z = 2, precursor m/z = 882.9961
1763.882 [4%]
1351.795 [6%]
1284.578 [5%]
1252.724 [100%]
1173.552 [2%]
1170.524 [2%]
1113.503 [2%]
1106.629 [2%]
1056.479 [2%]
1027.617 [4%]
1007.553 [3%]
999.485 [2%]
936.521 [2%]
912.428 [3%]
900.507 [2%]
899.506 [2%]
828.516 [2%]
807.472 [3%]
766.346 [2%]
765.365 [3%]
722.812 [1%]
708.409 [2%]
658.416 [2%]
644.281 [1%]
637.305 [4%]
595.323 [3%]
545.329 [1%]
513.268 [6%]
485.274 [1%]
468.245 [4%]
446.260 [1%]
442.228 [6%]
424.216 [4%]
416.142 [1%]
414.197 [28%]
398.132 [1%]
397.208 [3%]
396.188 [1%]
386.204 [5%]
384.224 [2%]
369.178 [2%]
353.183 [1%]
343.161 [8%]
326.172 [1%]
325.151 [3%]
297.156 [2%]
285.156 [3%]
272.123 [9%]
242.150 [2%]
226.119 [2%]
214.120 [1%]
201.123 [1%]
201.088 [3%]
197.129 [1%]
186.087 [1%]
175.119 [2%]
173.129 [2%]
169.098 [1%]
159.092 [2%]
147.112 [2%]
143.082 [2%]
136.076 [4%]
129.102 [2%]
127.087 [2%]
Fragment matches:
147.11	y1 +K
446.26	y4 +EAV
545.33	y5 +V
658.42	y6 +L
828.52	y8 +GL
1027.62	y10 +AQ
1252.72	y12 +PQ
1351.80	y13 +V
143.08	b2 +AA
272.12	b3 +E
343.16	b4 +A
414.20	b5 +A
513.27	b6 +V
129.10	y1-H2O
325.15	b4-H2O
396.19	b5-H2O
386.20	a5
485.27	a6
186.09	int QG
197.13	int VP
201.09	int AE
226.12	int PQ
242.15	int AAV
297.16	int PQA
595.32	int PQAQGL
Candidate peptides:
- AAEAAVPQAQGLLVEAVK 99%
Modified residues: none
Molecular formula: C78H133N21O25
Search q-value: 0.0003
Observed mass: 1763.978 Da

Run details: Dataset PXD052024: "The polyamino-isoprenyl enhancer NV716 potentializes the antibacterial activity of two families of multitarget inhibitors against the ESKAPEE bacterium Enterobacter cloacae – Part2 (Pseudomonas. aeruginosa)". organism=Pseudomonas aeruginosa BWHPSA046. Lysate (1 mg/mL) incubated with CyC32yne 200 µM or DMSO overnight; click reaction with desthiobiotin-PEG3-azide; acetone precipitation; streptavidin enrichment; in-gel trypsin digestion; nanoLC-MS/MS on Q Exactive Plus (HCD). The sample: strain: PAO1; material: total cell lysate; extract: streptavidin enrichment of desthiobiotin-clicked proteins. The proteins were cleaved with trypsin. Data acquired on Q Exactive Plus. Fragments with a clear isotope pattern were recalculated as singly charged ions.